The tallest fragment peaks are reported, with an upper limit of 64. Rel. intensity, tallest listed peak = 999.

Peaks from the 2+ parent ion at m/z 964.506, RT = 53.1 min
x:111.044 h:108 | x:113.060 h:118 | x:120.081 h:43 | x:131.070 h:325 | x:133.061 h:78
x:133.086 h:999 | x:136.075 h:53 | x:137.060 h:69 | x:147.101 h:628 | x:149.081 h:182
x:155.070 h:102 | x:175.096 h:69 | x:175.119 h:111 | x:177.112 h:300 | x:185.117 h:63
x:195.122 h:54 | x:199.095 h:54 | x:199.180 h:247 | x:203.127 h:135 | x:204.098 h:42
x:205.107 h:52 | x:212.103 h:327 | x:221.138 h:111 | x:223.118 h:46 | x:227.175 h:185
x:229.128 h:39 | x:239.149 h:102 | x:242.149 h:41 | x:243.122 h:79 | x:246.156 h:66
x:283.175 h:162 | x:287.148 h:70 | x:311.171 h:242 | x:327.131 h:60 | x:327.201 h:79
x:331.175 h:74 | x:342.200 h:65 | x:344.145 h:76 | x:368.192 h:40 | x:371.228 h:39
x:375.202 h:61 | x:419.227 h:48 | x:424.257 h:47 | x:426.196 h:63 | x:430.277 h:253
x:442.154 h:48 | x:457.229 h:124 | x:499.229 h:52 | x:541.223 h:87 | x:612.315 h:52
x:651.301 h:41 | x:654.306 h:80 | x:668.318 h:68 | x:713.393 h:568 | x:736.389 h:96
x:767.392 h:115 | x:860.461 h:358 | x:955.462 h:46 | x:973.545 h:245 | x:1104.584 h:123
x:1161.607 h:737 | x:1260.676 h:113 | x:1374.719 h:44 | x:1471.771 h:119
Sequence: LLDDPNVGMLFPADAIAR - uncertain; LLDDPNVGMIFPADAIAR - uncertain
Mass alone cannot separate the I and L versions.
Precursor neutral mass: 1926.997 Da
Annotated peaks (top candidate): 120.081 (immonium F); 175.119 (y1); 199.180 (a2); 212.103 (int PN); 227.175 (b2); 229.128 (y2-NH3); 246.156 (y2); 311.171 (int PNV); 327.131 (int DPN); 342.200 (b3); 344.145 (int LDD); 368.192 (int PNVG); 426.196 (int DPNV); 430.277 (y4); 442.154 (int DDPN); 457.229 (b4); 499.229 (int PNVGM); 612.315 (int PNVGML); 651.301 (b6-NH3); 668.318 (b6); 713.393 (y7); 736.389 (y14^2+); 767.392 (b7); 860.461 (y8); 955.462 (b9); 973.545 (y9); 1104.584 (y10); 1161.607 (y11); 1260.676 (y12); 1374.719 (y13); 1471.771 (y14)

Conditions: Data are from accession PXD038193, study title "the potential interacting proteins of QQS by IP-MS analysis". Source species: Arabidopsis thaliana. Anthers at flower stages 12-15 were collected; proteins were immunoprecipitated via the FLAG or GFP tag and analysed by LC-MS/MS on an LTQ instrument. The sample: material: anthers; time: flower stage 12-15; genotype: QQS overexpression (35S:QQS-GFP); extract: anti-GFP immunoprecipitation. The digesting enzyme was trypsin. Mass spectrometer LTQ, fragmentation HCD.